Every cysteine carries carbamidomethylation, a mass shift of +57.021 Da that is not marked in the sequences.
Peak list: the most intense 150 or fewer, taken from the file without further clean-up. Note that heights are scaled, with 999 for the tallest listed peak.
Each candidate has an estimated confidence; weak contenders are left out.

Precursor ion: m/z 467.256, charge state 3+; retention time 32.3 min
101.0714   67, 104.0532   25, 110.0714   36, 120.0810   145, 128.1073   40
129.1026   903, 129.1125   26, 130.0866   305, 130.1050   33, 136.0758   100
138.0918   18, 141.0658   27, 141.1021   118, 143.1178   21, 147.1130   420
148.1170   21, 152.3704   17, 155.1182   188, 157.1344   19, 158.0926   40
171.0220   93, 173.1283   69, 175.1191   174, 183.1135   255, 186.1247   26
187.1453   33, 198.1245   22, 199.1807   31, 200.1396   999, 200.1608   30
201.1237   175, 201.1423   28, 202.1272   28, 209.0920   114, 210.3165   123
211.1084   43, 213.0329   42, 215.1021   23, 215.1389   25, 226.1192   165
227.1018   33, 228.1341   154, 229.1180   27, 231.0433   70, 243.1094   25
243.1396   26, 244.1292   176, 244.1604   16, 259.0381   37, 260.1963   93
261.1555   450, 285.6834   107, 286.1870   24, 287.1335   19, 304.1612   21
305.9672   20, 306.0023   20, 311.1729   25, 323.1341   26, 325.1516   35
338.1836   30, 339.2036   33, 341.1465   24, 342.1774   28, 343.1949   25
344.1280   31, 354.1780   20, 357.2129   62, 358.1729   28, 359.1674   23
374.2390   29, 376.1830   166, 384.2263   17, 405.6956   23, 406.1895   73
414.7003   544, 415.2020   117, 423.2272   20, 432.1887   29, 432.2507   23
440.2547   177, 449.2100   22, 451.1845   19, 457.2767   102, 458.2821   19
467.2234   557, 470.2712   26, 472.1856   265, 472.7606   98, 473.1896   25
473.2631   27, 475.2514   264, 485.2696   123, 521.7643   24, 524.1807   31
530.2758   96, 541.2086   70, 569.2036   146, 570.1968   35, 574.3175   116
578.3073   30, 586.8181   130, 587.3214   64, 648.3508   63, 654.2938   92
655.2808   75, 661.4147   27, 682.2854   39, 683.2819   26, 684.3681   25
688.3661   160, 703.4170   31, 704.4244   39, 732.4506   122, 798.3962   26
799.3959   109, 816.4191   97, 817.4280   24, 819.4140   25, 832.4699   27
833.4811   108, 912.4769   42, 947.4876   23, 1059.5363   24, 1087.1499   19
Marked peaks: imm Q at 101.0714, y1-H2O at 129.1026, y1-NH3 at 130.0866, y1-H2O isotope at 130.1050, y1 at 147.1130, y1 isotope at 148.1170, a2 at 200.1396, a2 isotope at 201.1423, b2-NH3 at 211.1084, b2 at 228.1341, y2-NH3 at 244.1292, y2 at 261.1555, internal QNV at 342.1774, internal LDK at 357.2129, y3-H2O at 358.1729, y3 at 376.1830, internal KQNV at 470.2712, y8++ at 472.7606, y8++ isotope at 473.2631, y4 at 475.2514, internal LDKQ at 485.2696, y9-NH3++ at 521.7643, y9++ at 530.2758, y5 at 574.3175, y10-NH3++ at 578.3073, y10++ at 586.8181, y10++ isotope at 587.3214, y6 at 688.3661, y7-NH3 at 799.3959, y7 at 816.4191, y7 isotope at 817.4280, y9 at 1059.5363
Ranking:
1) NILDKQNVVDNK (99%)
Modifications: none; Elemental formula: C59H102N18O21; Monoisotopic mass: 1398.7467 Da; Cleavages seen: 10 of 11; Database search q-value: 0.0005; Protein match: Selenium metabolism protein yedf (CD630_36670, Q181S1); Protein positions: 74-85; Species: Clostridioides difficile; Precursor neutral mass: 1398.746 Da; Order not fixed by the main ion series: N1-I2

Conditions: Organism: Clostridioides difficile 630. The sample: strain: 630; material: spores; extract: total spore proteins, urea 8 M. The peptides come from proteins digested with trypsin. For these measurements the instrument was Q Exactive HF and fragmentation was done by HCD.